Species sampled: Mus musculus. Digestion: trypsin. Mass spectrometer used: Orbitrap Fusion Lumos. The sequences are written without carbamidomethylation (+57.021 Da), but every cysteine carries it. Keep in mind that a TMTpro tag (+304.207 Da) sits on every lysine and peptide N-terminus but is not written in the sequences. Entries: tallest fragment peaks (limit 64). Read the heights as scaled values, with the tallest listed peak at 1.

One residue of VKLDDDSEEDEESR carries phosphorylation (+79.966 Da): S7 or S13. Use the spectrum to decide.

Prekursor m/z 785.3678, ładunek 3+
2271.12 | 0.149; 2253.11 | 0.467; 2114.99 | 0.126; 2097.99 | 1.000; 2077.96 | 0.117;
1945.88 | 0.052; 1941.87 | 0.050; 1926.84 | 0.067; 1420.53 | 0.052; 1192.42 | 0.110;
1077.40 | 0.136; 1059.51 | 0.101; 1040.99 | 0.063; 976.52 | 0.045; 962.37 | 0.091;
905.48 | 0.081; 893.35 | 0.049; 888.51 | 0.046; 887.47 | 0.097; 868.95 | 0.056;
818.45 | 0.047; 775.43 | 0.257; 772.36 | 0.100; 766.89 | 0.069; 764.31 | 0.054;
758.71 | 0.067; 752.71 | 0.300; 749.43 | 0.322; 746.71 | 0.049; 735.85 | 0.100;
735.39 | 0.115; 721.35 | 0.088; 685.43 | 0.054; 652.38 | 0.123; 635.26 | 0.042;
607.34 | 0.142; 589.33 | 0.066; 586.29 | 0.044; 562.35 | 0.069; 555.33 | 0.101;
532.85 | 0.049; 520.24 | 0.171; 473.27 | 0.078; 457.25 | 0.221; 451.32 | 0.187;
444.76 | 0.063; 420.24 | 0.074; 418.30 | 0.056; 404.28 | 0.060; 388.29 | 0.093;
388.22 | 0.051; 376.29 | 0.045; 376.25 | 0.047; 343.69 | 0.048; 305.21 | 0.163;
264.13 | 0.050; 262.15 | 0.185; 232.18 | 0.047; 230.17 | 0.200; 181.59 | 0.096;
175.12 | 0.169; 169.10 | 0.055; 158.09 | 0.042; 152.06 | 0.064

The ion evidence from y2 at 262.15, y4 at 520.24 and y6 at 764.31 matches a modified S7 and not a modification on S13. The peptide is VKLDDDS(+79.97)EEDEESR; the site is S7.

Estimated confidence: very high
What each peak is: [(175.12, "y1"), (262.15, "y2"), (520.24, "y4"), (635.26, "y5"), (764.31, "y6"), (893.35, "y7"), (404.28, "b1"), (532.85, "b4++"), (158.09, "y1-NH3"), (962.37, "y8-H3PO4"), (1077.40, "y9-H3PO4"), (1192.42, "y10-H3PO4"), (1420.53, "y12-H3PO4"), (868.95, "b10-H3PO4++"), (1945.88, "b11-H2O"), (376.29, "a1"), (752.71, "p-H3PO4+++"), (305.21, "intact tag")]